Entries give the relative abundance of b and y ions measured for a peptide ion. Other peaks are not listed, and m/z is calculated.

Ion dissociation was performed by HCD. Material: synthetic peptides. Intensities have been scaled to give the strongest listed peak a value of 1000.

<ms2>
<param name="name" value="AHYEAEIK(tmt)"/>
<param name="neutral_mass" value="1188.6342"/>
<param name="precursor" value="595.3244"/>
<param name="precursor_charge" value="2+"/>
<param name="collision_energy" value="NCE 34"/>
<mzs>209.103 981.545 818.482 689.440 372.167 376.276 489.360 618.402 559.806 501.209 701.289 572.246</mzs>
<intensities>1000 510 340 320 290 290 230 170 70 60 30 20</intensities>
<ion>"b2" "y6" "y5" "y4" "b3" "y1" "y2" "y3" "y7²⁺" "b4" "b6" "b5"</ion>
</ms2>

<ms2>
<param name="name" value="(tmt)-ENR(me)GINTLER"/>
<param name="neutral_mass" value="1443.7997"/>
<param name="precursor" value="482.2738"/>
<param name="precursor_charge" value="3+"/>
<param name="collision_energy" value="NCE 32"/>
<mzs>635.851 175.119 514.788 571.330 543.804 632.336 359.213 464.264 518.293 802.442 322.190 417.246 473.256 304.162 350.701 745.420 407.243 486.783</mzs>
<intensities>1000 850 410 310 300 200 150 140 100 100 90 70 60 30 30 30 20 20</intensities>
<ion>"b9²⁺" "y1" "b7²⁺" "b8²⁺" "y9²⁺" "y5" "b1" "b6²⁺" "y4" "y7" "b3²⁺" "y3" "b2" "y2" "b4²⁺" "y6" "b5²⁺" "y8²⁺"</ion>
</ms2>

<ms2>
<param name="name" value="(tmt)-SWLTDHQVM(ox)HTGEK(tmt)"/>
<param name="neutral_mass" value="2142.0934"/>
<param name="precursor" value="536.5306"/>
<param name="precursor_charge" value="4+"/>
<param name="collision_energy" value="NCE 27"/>
<mzs>562.340 527.928 376.276 485.253 672.334 494.245 505.318 549.282 663.387 832.440 332.197 437.894 598.817 616.366 740.864 400.727 503.282 523.779 587.808 589.949 713.851</mzs>
<intensities>1000 583 500 333 333 250 250 250 250 250 167 167 167 167 167 83 83 83 83 83 83</intensities>
<ion>"y3" "b11³⁺" "y1" "b6²⁺" "b9²⁺" "b10³⁺" "y2" "b7²⁺" "y4" "b5" "y4²⁺" "y9³⁺" "b8²⁺" "b3" "b10²⁺" "y5²⁺" "b2" "y7²⁺" "y8²⁺" "b13³⁺" "y10²⁺"</ion>
</ms2>

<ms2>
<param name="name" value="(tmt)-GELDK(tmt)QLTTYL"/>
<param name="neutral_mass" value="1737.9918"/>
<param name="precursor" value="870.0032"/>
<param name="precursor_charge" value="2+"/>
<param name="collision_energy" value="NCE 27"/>
<mzs>804.456 722.924 672.400 644.345 621.877 1095.661 565.335 416.234 501.305 295.165 529.318 287.192 1129.662 1210.688 1242.746 1323.772 1343.793 396.213 497.261 738.403 1001.603</mzs>
<intensities>1000 700 480 410 370 220 120 90 50 40 30 20 20 20 20 20 20 10 10 10 10</intensities>
<ion>"b10²⁺" "b9²⁺" "b8²⁺" "b4" "b7²⁺" "y7" "b6²⁺" "b2" "b5²⁺" "y2" "b3" "b1" "b6" "y8" "b7" "y9" "b8" "y3" "y4" "y6" "b5"</ion>
</ms2>

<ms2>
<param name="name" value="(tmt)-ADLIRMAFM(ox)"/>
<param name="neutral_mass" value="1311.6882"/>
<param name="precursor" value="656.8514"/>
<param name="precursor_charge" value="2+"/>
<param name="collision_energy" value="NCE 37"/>
<mzs>416.234 529.318 574.328 399.755 500.794 642.402 166.053 897.469 313.122 301.207 465.276 1000.581 1012.495 784.384</mzs>
<intensities>1000 840 693 573 547 453 387 227 213 187 187 93 93 53</intensities>
<ion>"b2" "b3" "b8²⁺" "b5²⁺" "b7²⁺" "b4" "y1" "y7" "y2" "b1" "b6²⁺" "b7" "y8" "y6"</ion>
</ms2>

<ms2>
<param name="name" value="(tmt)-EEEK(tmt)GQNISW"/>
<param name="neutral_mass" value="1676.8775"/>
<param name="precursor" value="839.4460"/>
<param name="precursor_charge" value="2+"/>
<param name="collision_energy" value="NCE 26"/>
<mzs>693.885 737.401 637.343 580.322 617.298 488.255 1061.594 1319.679 359.213 974.556 1159.636 1190.637 1273.679 292.129 205.097</mzs>
<intensities>1000 650 490 110 100 90 80 80 50 50 50 50 40 30 20</intensities>
<ion>"b8²⁺" "b9²⁺" "b7²⁺" "b6²⁺" "b3" "b2" "y7" "y9" "b1" "b4" "b6" "y8" "b7" "y2" "y1"</ion>
</ms2>

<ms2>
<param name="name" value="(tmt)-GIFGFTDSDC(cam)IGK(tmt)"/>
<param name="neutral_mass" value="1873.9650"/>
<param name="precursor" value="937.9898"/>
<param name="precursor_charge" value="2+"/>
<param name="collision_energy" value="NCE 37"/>
<mzs>706.412 400.276 433.297 376.276 287.192 967.509 908.471 1169.568 547.344 604.366 751.434 1329.598 1328.635 1475.704 546.381 1023.498 1124.546 821.439 852.482 1442.682 1271.614 1054.541 1499.704 1588.788</mzs>
<intensities>1000 990 970 870 800 790 720 680 570 560 400 380 320 300 280 240 240 190 130 120 110 100 90 50</intensities>
<ion>"y4" "b2" "y2" "y1" "b1" "b7" "y6" "b9" "b3" "b4" "b5" "b10" "y10" "y11" "y3" "y7" "y8" "y5" "b6" "b11" "y9" "b8" "b12" "y12"</ion>
</ms2>

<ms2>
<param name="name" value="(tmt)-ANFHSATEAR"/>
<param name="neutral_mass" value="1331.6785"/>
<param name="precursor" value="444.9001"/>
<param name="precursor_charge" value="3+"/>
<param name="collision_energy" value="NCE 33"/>
<mzs>634.315 562.319 415.250 246.156 547.283 175.119 476.246 350.192 393.708 301.207 771.374 375.199 386.191</mzs>
<intensities>1000 930 810 490 380 370 220 190 170 100 70 40 30</intensities>
<ion>"y6" "b3" "b2" "y2" "y5" "y1" "y4" "b4²⁺" "b5²⁺" "b1" "y7" "y3" "y7²⁺"</ion>
</ms2>

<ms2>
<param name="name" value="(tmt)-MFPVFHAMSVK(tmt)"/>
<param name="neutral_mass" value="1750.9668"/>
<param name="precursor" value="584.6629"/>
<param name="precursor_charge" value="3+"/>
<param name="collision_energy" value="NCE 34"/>
<mzs>851.469 693.417 494.767 764.454 562.376 530.286 704.400 376.276 451.260 508.279 475.344 901.513 361.211 639.322 595.806 524.794 605.332 622.855 696.389 988.528 1048.581</mzs>
<intensities>1000 830 720 700 590 520 520 310 310 300 190 100 80 70 60 50 50 40 20 20 20</intensities>
<ion>"b5" "y4" "b6²⁺" "y5" "y3" "b7²⁺" "b4" "y1" "y6²⁺" "b2" "y2" "y6" "b1" "b9²⁺" "b8²⁺" "y7²⁺" "b3" "y9²⁺" "y10²⁺" "b6" "y7"</ion>
</ms2>

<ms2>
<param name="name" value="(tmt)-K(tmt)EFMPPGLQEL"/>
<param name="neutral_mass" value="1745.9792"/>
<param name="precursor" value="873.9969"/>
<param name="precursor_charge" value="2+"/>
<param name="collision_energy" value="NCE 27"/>
<mzs>808.450 753.414 994.580 743.928 679.899 546.320 623.357 1358.791 656.361 863.539 389.203 1091.632 716.471 884.455 132.102 587.428 594.846 1245.707 1486.849 261.145 502.287</mzs>
<intensities>1000 990 820 810 380 160 120 120 110 110 70 50 40 40 30 30 30 30 20 10 10</intensities>
<ion>"b10²⁺" "y7" "b4" "b9²⁺" "b8²⁺" "b5²⁺" "b7²⁺" "b8" "y6" "b3" "y3" "b5" "b2" "y8" "y1" "b1" "b6²⁺" "b7" "b9" "y2" "y4"</ion>
</ms2>

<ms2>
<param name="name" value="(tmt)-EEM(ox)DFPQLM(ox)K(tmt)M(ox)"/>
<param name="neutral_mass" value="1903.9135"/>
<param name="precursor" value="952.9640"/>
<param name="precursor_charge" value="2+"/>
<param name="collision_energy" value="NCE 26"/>
<mzs>750.318 870.441 897.386 1155.610 1008.542 488.255 359.213</mzs>
<intensities>1000 625 625 500 375 250 125</intensities>
<ion>"b4" "b10²⁺" "b5" "y7" "y6" "b2" "b1"</ion>
</ms2>

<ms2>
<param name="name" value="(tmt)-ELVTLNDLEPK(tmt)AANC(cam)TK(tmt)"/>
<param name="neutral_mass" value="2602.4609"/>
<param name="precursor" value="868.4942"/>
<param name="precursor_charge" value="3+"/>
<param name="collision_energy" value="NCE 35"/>
<mzs>674.395 571.365 472.297 1014.567 359.213 795.458 672.413 1256.694 893.471 1347.782 822.434 376.276 785.497 751.397 1017.059 1127.651 637.354 738.916 856.006 477.323 899.540 909.993 1066.593 891.524 1123.135 852.971 966.535 927.043 984.064 1114.604 1476.824 625.868 1250.729 1064.080 1589.909 1818.978</mzs>
<intensities>1000 410 400 400 380 310 270 200 180 180 160 150 130 120 120 100 90 90 80 70 70 70 70 60 60 50 50 40 30 30 30 20 20 10 10 10</intensities>
<ion>"y8²⁺" "b3" "b2" "b7" "b1" "y10²⁺" "b4" "b9" "y6" "y8" "y5" "y1" "b5" "y4" "y14²⁺" "b8" "y3" "y9²⁺" "b11²⁺" "y2" "b6" "y12²⁺" "y15²⁺" "b12²⁺" "y16²⁺" "y11²⁺" "y13²⁺" "b13²⁺" "b14²⁺" "b16²⁺" "y9" "y7²⁺" "y7" "b15²⁺" "y10" "y12"</ion>
</ms2>

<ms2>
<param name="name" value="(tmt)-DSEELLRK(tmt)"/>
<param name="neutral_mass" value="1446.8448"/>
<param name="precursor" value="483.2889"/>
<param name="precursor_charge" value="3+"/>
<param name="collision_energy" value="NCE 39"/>
<mzs>690.314 376.276 561.272 552.335 803.398 345.197 379.776 432.229 444.297 916.482 323.234 266.692 508.819 532.377 758.545</mzs>
<intensities>1000 670 650 390 350 270 230 220 170 100 50 30 10 10 10</intensities>
<ion>"b4" "y1" "b3" "y7²⁺" "b5" "b1" "y4²⁺" "b2" "y5²⁺" "b6" "y3²⁺" "y2²⁺" "y6²⁺" "y2" "y4"</ion>
</ms2>